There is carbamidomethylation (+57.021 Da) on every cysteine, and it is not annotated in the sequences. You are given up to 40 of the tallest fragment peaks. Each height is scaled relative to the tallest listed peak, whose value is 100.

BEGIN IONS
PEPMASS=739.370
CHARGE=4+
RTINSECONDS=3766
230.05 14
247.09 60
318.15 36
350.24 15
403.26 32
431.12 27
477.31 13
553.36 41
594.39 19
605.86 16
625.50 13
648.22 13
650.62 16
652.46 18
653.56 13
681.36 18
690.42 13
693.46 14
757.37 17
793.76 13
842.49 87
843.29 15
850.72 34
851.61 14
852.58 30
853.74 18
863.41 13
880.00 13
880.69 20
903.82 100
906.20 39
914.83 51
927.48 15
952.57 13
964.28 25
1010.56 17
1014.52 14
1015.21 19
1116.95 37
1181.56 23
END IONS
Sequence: VM[Oxidation]AIYEGFTVQNEANKYQLSVSKYR
Reliability: 99%
Competing matches: n/a
Modifications: oxidation on M2
Calculated mass: 2953.4644 Da
Matched intensity: 70%
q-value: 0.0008
Fragment matches:
247.09 → b2
318.15 → b3
403.26 → a4
553.36 → y4
594.39 → b5
652.46 → y5
693.46 → y11++
793.76 → y13++
842.49 → b15++
850.72 → y14++
852.58 → y7
853.74 → y7 iso1
880.00 → y22+++
903.82 → y23+++
914.83 → y15++
927.48 → b8
952.57 → y24+++
964.28 → y16++
1010.56 → b9-H2O
1014.52 → y17++
1116.95 → y19++
1181.56 → y20++

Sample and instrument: The sample material stems from Ovis aries. Experimental condition: strain: Ile-de-France; material: granulosa cells from preovulatory follicles; fraction: gel band 2. The digestion used trypsin. Instrument of acquisition: LTQ Orbitrap Velos. Low-resolution MS/MS; allow 0.5 m/z on fragment masses.